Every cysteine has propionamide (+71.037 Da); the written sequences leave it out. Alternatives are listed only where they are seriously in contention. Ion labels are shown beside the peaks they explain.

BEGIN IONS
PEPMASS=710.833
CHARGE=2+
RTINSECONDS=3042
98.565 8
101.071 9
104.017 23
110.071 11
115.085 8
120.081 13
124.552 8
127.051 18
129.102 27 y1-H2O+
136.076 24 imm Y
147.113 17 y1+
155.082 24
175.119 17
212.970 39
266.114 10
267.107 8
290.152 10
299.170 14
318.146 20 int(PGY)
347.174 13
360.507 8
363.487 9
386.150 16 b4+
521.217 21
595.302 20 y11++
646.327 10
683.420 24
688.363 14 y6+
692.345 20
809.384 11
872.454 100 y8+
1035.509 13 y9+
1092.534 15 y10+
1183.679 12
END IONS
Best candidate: CGPGYPSPLEAMK (firm)
Monoisotopic mass: 1419.6527 Da
Matched intensity: 43%
Backbone bonds with an ion: 6 of 12
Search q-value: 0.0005
Source protein: Methanethiol oxidase (SELENBP1, Q2KJ32)
Protein's organism: Bos taurus
Precursor neutral mass: 1419.651 Da

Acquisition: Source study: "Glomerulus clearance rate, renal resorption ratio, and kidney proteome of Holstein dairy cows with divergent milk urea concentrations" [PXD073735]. The sample is from Bos taurus. Recorded for this sample: strain: German Holstein; material: kidney cortex and medulla; medium: total mixed ration, 15% crude protein. Protease used: trypsin. The mass spectrometer used for acquisition was Q Exactive HF.